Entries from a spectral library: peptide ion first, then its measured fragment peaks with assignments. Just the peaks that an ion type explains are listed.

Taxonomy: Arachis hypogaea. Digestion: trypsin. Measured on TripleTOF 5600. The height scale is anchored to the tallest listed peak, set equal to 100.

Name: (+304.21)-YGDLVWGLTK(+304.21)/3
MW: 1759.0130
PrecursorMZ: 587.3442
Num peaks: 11
136.0768 34 Y immonium
159.0941 85 W immonium
440.2809 13 a1
451.3140 100 y1
552.3577 28 y2
640.3245 100 b3
665.4613 13 y3
722.4645 42 y4
753.4126 66 b4
852.4676 32 b5
908.5377 16 y5
Estimated confidence: 0.99

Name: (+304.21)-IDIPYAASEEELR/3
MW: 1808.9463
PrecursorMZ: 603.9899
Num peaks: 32
136.0748 5 Y immonium
158.0921 4 y1-NH3
175.1191 10 y1
189.0860 2 internal SE-CO
217.0805 3 internal SE
233.1294 19 internal PY-CO
241.0814 2 internal EE-H2O
259.0936 4 internal EE
261.1228 9 internal PY
271.1765 3 y2-NH3
288.2054 11 y2
305.2104 6 whole tag
332.1618 8 internal PYA
346.1237 2 internal SEE
390.3019 2 a1
417.2441 5 y3
418.2953 16 b1
533.3216 100 b2
546.2870 9 y4
618.4050 5 a3
646.4063 67 b3
657.3100 2 y5-H2O
675.3405 7 y5
743.4667 4 b4
762.3662 28 y6
833.4029 24 y7
886.4219 2 y8-H2O
904.4456 29 y8
906.5377 5 b5
977.5443 2 b6
1067.4868 5 y9
1164.5483 6 y10
Estimated confidence: 0.99

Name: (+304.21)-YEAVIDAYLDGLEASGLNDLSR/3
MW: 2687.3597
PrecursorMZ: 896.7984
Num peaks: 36
136.0767 79 Y immonium
143.1184 9 internal AV-CO
171.1121 9 internal AV
175.1204 20 y1
201.1248 9 internal LS
229.1201 21 internal ID
245.1259 9 y2-NH3
262.1497 10 y2
286.1414 14 internal LDG
300.1553 9 internal EAV
343.1612 9 internal LND
375.2380 42 y3
392.1843 9 internal YLD
440.2782 8 a1
468.2740 30 b1
587.2895 8 y5-NH3
597.3160 38 b2
604.3138 18 y5
640.3539 8 a3
668.3519 74 b3
717.3901 11 y6
739.4350 12 a4
757.3915 8 y7-NH3
767.4246 100 b4
774.4103 40 y7
861.4501 53 y8
880.4993 20 b5
932.4791 76 y9
995.5427 87 b6
1043.5173 10 y10-H2O
1061.5312 59 y10
1066.5793 14 b7
1174.6178 9 y11
1229.6381 8 b8
1231.6239 24 y12
1346.6395 18 y13
Estimated confidence: 0.99

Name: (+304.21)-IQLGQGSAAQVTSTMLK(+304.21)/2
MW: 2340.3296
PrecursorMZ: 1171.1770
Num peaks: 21
418.2925 100 b1
451.3173 88 y1
546.3565 39 b2
631.4398 10 a3
659.4360 41 b3
695.4503 11 y3
716.4662 22 b4
796.4957 11 y4
844.5208 27 b5
883.5237 21 y5
984.5586 18 y6
988.5793 16 b7
1059.6162 21 b8
1083.6514 19 y7
1130.6469 16 b9
1162.6497 13 prec-NH3++
1282.7529 11 y9
1353.7637 9 y10
1357.7542 19 b11
1440.8014 14 y11
1458.8440 20 b12
Estimated confidence: 0.99